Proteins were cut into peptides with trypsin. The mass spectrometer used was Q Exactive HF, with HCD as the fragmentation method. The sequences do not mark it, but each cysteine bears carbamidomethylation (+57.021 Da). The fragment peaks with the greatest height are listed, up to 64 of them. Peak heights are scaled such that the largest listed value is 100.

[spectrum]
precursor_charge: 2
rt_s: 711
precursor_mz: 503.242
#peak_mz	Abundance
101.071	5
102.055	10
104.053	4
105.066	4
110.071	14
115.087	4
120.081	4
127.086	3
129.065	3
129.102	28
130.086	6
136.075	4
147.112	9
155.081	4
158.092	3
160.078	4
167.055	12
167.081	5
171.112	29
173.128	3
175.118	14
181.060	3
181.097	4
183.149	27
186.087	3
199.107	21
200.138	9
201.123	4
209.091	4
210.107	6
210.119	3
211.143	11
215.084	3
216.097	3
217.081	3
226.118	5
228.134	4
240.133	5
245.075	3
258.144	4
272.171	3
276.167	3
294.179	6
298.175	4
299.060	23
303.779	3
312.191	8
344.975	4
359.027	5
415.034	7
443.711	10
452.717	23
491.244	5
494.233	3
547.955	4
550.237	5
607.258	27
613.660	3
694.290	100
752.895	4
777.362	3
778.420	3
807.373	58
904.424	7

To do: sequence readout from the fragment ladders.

The neutral mass of the precursor (m/z 503.242, 2+) is 1004.469 Da.

y series, reading in from the C-terminus, initial value water plus a proton (19.018):
y1 175.118: +156.100 = R
y2 276.167: +101.049 = T
y4 550.237: +274.070 = a gap (could be C(+57.02) + N, in either order)
y5 607.258: +57.021 = G
y6 694.290: +87.032 = S
y7 807.373: +113.083 = L/I
y8 904.424: +97.051 = P
Last y ion to MH+: 101.05 = T

b series read N-terminus first; origin at a proton (1.007):
b2 199.107: +198.100 = a gap (could be P + T, in either order)
b3 312.191: +113.084 = L/I

So far the sequence reads TPLSG[274.070 Da]TR, with masses in place of the unread parts. L = Leu or Ile.

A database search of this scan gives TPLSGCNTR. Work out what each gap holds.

C(cam)N accounts for the 274.070 gap (calc. 274.074).
Whole peptide: calculated 1004.471 Da, measured 1004.469.

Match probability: 99%
Fragment ions:
175.118  y1
276.167  y2
550.237  y4
607.258  y5
694.290  y6
807.373  y7
904.424  y8
452.717  y8(2+)
199.107  b2
312.191  b3
158.092  y1-NH3
443.711  y8-H2O(2+)
181.097  b2-H2O
294.179  b3-H2O
171.112  a2
494.233  parent-H2O(2+)
173.128  internal LS-CO
183.149  internal PL-CO
201.123  internal LS
211.143  internal PL
216.097  internal NT
240.133  internal LSG-H2O
258.144  internal LSG
298.175  internal PLS